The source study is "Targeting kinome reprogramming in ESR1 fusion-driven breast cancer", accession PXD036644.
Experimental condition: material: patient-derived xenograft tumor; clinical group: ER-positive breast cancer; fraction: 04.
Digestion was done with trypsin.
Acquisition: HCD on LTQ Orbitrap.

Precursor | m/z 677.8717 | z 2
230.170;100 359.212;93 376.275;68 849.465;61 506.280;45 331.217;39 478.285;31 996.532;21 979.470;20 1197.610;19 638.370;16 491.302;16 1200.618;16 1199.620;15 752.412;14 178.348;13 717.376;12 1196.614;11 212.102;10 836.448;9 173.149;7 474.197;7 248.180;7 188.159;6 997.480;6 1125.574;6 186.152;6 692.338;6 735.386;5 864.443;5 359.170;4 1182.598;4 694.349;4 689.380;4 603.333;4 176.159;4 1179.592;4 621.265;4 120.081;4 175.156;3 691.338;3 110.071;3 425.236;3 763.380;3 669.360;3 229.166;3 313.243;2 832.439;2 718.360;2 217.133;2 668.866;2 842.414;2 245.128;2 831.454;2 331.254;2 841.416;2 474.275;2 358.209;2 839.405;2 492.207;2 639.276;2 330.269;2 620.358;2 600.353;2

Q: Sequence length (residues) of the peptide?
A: Residues: 7.

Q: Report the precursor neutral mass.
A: From (m/z − 1.00728) × 2 we get 1353.729 Da.

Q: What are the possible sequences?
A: [+229.1629]-EFPNFDK[+229.1629]
Certainty: confident, 99%

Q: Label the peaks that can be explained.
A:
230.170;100[tag ion] 359.212;93[b1] 376.275;68[y1] 849.465;61[y5] 506.280;45[b2] 331.217;39[a1] 478.285;31[a2] 996.532;21[y6] 979.470;20[b6] 1197.610;19[?] 638.370;16[y3] 491.302;16[y2] 1200.618;16[?] 1199.620;15[?] 752.412;14[y4] 178.348;13[?] 717.376;12[b4] 1196.614;11[?] 212.102;10[internal PN] 836.448;9[a5] 173.149;7[?] 474.197;7[internal PNFD] 248.180;7[?] 188.159;6[?] 997.480;6[?] 1125.574;6[?] 186.152;6[?] 692.338;6[?] 735.386;5[y4-NH3] 864.443;5[b5] 359.170;4[internal FPN] 1182.598;4[?] 694.349;4[?] 689.380;4[a4] 603.333;4[b3] 176.159;4[?] 1179.592;4[?] 621.265;4[?] 120.081;4[imm F] 175.156;3[?] 691.338;3[?] 110.071;3[?] 425.236;3[y5++] 763.380;3[?] 669.360;3[precursor-NH3++] 229.166;3[?] 313.243;2[?] 832.439;2[y5-NH3] 718.360;2[?] 217.133;2[internal FP-CO] 668.866;2[precursor-H2O++] 842.414;2[?] 245.128;2[internal FP] 831.454;2[y5-H2O] 331.254;2[?] 841.416;2[?] 474.275;2[y2-NH3] 358.209;2[?] 839.405;2[?] 492.207;2[?] 639.276;2[?] 330.269;2[?] 620.358;2[y3-H2O] 600.353;2[?]

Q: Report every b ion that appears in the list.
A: b1, b2, b3, b4, b5 and b6.